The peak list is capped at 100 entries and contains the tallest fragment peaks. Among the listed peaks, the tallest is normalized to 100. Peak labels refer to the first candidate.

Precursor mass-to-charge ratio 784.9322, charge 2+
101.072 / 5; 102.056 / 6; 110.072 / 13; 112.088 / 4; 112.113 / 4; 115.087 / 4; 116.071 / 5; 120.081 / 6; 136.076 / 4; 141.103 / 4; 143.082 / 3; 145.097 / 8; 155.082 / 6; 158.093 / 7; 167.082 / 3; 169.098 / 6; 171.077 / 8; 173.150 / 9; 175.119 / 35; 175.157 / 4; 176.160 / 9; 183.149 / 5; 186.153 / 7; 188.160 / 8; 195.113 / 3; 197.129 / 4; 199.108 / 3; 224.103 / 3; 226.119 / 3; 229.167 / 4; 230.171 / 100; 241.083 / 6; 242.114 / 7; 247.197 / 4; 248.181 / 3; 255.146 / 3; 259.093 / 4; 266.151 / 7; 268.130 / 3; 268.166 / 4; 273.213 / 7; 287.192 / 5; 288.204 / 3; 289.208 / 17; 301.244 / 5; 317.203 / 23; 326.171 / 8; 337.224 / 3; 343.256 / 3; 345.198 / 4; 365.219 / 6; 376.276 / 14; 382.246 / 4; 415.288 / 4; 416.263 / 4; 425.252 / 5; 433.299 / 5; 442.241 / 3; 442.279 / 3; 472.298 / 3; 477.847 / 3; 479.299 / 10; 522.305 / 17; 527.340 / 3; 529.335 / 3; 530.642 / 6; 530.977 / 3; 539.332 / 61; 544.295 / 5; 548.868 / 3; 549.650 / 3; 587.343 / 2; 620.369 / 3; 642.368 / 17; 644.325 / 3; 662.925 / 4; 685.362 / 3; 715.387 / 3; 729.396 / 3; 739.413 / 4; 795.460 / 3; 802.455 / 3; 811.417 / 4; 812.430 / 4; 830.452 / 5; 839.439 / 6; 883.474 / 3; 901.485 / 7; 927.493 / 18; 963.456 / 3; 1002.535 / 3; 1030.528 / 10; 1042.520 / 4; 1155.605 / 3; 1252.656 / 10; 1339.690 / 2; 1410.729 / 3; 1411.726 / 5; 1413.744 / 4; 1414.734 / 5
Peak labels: 175.119 = y1 | 442.279 = y4 | 539.332 = y5 | 739.413 = y7 | 927.493 = y9 | 1042.520 = y10 | 1155.605 = y11 | 1252.656 = y12 | 317.203 = b1 | 527.340 = b3 | 642.368 = b4 | 729.396 = b5 | 830.452 = b6 | 901.485 = b7 | 1030.528 = b8 | 158.093 = y1-NH3 | 425.252 = y4-NH3 | 522.305 = y5-NH3 | 812.430 = b6-H2O | 883.474 = b7-H2O | 289.208 = a1 | 802.455 = a6 | 1002.535 = a8 | 266.151 = internal-PPA | 268.166 = internal-PAV | 326.171 = internal-PLD | 365.219 = internal-PPAV | 102.056 = imm E | 112.088 = imm R-NH3 | 230.171 = cleaved tag
Suggested sequence: (+229.16)-SPLDSTAEPPAVR
Match probability: 99%
Not ruled out: -
Mods: a TMT 6/10/11-plex tag on the N-terminus; Theoretical neutral mass: 1567.8409 Da; Explained intensity: 55%; Cleavages seen: 10 of 12; Protein match: SEC24 homolog C, COPII coat complex component (Sec24c, G3X972); Organism: Mus musculus; Observed mass: 1567.850 Da

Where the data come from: Derived from Mus musculus. Experimental condition: material: skeletal muscle. The protein sample was treated with trypsin for digestion. Acquired on Q Exactive HF.